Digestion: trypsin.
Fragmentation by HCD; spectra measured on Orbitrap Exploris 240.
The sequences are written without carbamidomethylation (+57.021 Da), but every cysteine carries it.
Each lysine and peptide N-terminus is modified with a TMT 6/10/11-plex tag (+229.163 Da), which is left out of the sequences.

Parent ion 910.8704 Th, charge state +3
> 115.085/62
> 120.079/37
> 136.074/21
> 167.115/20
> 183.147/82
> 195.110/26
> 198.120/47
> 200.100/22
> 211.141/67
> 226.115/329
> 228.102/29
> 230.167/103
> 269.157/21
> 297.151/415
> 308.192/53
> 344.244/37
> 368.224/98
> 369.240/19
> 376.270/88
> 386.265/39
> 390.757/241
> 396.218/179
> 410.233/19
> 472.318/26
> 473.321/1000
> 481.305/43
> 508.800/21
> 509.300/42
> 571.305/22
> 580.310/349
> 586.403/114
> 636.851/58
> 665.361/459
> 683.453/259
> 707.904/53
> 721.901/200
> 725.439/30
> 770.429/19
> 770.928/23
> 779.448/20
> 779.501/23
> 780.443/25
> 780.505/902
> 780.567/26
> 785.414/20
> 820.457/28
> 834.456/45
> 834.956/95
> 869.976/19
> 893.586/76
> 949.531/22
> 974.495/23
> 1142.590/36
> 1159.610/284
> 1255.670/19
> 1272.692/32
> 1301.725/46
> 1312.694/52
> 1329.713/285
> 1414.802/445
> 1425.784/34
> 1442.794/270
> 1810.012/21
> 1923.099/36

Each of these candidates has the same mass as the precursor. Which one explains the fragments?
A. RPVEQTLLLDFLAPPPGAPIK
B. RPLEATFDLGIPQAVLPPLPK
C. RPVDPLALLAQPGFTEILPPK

It is B, RPLEATFDLGIPQAVLPPLPK.

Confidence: very strong
Assigned peaks: y(2) at 473.32, y(5) at 780.51, b(10)^2+ at 665.36, a(11) at 1414.80, int PQA at 297.15, b(8)^2+ at 580.31, int PQ at 226.12, b(10) at 1329.71, b(8) at 1159.61, b(11) at 1442.79, y(4) at 683.45, y(5)^2+ at 390.76, b(11)^2+ at 721.90, int GIPQ at 396.22, y(3) at 586.40, tag ion at 230.17, y(1) at 376.27, int PL-CO at 183.15, y(6) at 893.59, int PL at 211.14, b(9)^2+ at 636.85, int LPP at 308.19, b(10)-NH3 at 1312.69, int PQ-CO at 198.12, a(10) at 1301.73, b(13)^2+ at 834.46, int PQAVL at 509.30, b(1) at 386.27, imm F at 120.08, b(8)-NH3 at 1142.59, b(9) at 1272.69, b(4) at 725.44, int PP at 195.11, b(12)^2+ isotope at 770.93, int QA at 200.10, b(8)-H2O^2+ at 571.31, b(5)-NH3 at 779.45, int PP-CO at 167.12, b(9)-NH3 at 1255.67, int IPQA at 410.23, b(14)^2+ at 869.98, b(12)^2+ at 770.43